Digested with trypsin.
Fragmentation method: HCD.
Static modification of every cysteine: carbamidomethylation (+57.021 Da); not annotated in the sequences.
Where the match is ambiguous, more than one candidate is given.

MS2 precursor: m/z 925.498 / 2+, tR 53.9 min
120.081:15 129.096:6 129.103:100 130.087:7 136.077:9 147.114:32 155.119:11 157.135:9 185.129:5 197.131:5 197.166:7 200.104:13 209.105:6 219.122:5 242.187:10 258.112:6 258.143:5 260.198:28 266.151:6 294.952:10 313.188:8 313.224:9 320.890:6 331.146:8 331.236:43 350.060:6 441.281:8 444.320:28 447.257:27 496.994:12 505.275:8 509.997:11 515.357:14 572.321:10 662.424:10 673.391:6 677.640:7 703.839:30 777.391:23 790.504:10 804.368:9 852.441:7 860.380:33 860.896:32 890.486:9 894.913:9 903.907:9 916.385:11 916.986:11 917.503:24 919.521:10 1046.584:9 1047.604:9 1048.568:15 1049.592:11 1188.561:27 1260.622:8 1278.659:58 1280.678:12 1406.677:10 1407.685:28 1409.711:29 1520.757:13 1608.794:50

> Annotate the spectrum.
y1: 147.11
y2: 260.20
y3: 331.24
y4: 444.32
y5: 515.36
y6: 662.42
y8: 919.52
y9: 1048.57
y11: 1278.66
y12: 1409.71
y14: 1608.79
b2: 242.19
b3: 313.22
b4: 441.28
b5: 572.32
b10: 1188.56
b12: 1406.68
b12²⁺: 703.84
b15²⁺: 852.44
y1-H2O: 129.10
y1-NH3: 130.09
y13-NH3: 1520.76
p-NH3²⁺: 916.99
int IA-CO: 157.14
int IA: 185.13
int AQ: 200.10
int IAQ: 313.19
int AQM: 331.15
immonium F: 120.08

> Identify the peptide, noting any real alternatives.
KIAQMTEEEQFALALK
How sure: very high, 99%

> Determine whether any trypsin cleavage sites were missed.
1: after K1.

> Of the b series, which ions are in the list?
b2, b3, b4, b5, b10, b12 and b15.

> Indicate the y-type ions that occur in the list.
y1, y2, y3, y4, y5, y6, y8, y9, y11, y12 and y14.